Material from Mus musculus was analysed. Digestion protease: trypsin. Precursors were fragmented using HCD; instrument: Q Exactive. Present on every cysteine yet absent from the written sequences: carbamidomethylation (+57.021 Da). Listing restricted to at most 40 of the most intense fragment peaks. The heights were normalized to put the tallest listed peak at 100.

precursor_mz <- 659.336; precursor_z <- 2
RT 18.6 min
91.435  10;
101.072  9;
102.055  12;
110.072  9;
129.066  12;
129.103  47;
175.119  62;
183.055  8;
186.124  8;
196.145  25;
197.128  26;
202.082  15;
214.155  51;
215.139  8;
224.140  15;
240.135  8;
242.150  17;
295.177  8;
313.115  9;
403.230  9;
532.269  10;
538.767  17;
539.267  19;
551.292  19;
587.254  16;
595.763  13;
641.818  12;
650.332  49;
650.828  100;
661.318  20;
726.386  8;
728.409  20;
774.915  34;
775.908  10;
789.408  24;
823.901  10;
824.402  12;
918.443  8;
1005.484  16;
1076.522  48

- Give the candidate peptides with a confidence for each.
  QIASEKEEIDR (confidence 0.99)

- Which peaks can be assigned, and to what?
  a1 = 101.072; imm. E = 102.055; y1 = 175.119; a2 = 214.155; b2-H2O = 224.140; b2 = 242.150; b3-H2O = 295.177; y3 = 403.230; y4 = 532.269; y9^2 = 538.767; y9^2 M+1 = 539.267; precursor-H2O^2 = 650.332; precursor-NH3^2 = 650.828; y5 = 661.318; y6 = 789.408; y7 = 918.443; y8 = 1005.484; y9 = 1076.522